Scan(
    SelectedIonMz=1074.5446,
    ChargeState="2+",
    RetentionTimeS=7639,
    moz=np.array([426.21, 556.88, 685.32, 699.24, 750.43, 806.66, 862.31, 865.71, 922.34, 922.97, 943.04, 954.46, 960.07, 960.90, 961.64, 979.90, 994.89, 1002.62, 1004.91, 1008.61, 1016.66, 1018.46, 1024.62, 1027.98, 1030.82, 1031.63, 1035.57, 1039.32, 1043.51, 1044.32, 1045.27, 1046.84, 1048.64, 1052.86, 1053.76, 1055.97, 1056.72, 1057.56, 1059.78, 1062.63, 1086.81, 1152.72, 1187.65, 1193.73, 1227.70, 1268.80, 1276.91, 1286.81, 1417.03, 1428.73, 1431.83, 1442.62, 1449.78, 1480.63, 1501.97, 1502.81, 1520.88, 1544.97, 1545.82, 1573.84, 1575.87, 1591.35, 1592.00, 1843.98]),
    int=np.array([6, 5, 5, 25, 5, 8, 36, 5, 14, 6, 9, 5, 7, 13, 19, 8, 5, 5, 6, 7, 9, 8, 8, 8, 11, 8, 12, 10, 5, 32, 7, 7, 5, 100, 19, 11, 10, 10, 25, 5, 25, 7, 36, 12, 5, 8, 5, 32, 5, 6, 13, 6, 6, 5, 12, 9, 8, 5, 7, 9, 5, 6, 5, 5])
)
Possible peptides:
  (carb)-GGNTAIAAYVTPETADIEALK: possible
Neutral mass: 2147.075 Da
Matched peaks: 426.21 [b5-H2O]; 699.24 [b8]; 862.31 [b9]; 961.64 [b10]; 1024.62 [y20 2+]; 1062.63 [b11]; 1086.81 [y10]; 1187.65 [y11]; 1268.80 [y12-H2O]; 1286.81 [y12]; 1431.83 [y13-H2O]; 1442.62 [b15-H2O]; 1449.78 [y13]; 1520.88 [y14]; 1573.84 [y15-H2O]; 1575.87 [b16]; 1592.00 [y15]

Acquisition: Source organism: Bacillus subtilis subsp. subtilis str. 168. Sample conditions: strain: 168 trp+; material: cells; extract: Lys-C digest; method: LTQ Orbitrap Elite, CID. Note that fragmentation was by CID. Expect fragment mass errors of up to 0.5 m/z.